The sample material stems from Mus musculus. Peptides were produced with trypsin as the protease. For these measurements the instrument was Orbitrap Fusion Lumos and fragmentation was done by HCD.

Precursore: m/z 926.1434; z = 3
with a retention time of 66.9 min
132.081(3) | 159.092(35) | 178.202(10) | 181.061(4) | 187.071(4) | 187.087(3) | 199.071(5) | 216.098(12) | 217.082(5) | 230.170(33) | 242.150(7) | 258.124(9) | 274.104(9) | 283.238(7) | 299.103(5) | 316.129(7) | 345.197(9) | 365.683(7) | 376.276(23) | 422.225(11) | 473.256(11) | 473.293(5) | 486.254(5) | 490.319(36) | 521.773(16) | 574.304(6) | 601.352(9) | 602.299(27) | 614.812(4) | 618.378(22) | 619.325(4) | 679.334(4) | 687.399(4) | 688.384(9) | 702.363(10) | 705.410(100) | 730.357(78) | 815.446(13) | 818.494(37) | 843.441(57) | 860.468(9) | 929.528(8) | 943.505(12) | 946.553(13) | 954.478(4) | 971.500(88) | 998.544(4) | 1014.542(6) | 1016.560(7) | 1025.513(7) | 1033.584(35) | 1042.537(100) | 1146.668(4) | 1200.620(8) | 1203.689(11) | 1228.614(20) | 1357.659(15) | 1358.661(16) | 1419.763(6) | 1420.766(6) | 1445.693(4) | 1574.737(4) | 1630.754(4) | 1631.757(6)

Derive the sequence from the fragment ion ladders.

Since the precursor at m/z 926.1434 has charge 3+, its neutral mass is 2775.408 Da.

The y-ion series, read from the C-terminus, with a start of 19.018 (water plus a proton):
y1 376.276: +357.258 = K(+229.16)
y2 490.319: +114.043 = N
y3 618.378: +128.059 = Q
y4 705.410: +87.032 = S
y5 818.494: +113.084 = L/I
y6 946.553: +128.059 = Q
y7 1033.584: +87.031 = S
y8 1146.668: +113.084 = L/I
y9 1203.689: +57.021 = G
y11 1419.763: +216.074 = a gap that may be D + T, or E + S (this step gives no order)
Gap from the last y ion to MH+: 1356.65 = unidentified residues

b series, N-terminal end first, starting from the mass of a proton (1.007):
b1 345.197: +344.190 = D with the terminal +229.16
b2 473.256: +128.059 = Q
b3 602.299: +129.043 = E
b4 730.357: +128.058 = Q
b5 843.441: +113.084 = L/I
b6 971.500: +128.059 = Q
b7 1042.537: +71.037 = A
b8 1228.614: +186.077 = W
b9 1357.659: +129.045 = E
b? 1630.754: +273.095 = a gap that may be C(+57.02) + L/I, or S + W (this step gives no order)

Sequence with mass gaps: (tmt)-DQEQLQAWE{216.074}GLSQLSQNK(tmt). L is written for L/I.

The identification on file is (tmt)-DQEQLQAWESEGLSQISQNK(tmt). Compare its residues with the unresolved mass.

SE weighs 216.075, for the gap of 216.074.
The whole peptide comes to 2775.408 Da, against 2775.408 measured.

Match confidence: confident
Interpreted peaks: 159.09: imm W, 187.07: int(EG), 199.07: int(ES-H2O), 216.10: int(SQ), 217.08: int(ES), 230.17: intact tag, 242.15: int(QL), 258.12: int(AW), 274.10: int(SEG), 316.13: int(WE), 345.20: b1, 376.28: y1, 473.26: b2, 473.29: y2-NH3, 490.32: y2, 574.30: a3, 601.35: y3-NH3, 602.30: b3, 618.38: y3, 687.40: y4-H2O, 688.38: y4-NH3, 702.36: a4, 705.41: y4, 730.36: b4, 815.45: a5, 818.49: y5, 843.44: b5, 929.53: y6-NH3, 943.51: a6, 946.55: y6, 954.48: b6-NH3, 971.50: b6, 1014.54: a7, 1016.56: y7-NH3, 1025.51: b7-NH3, 1033.58: y7, 1042.54: b7, 1146.67: y8, 1200.62: a8, 1203.69: y9, 1228.61: b8, 1357.66: b9, 1358.66: b9 iso1, 1419.76: y11, 1420.77: y11 iso1, 1630.75: b12, 1631.76: b12 iso1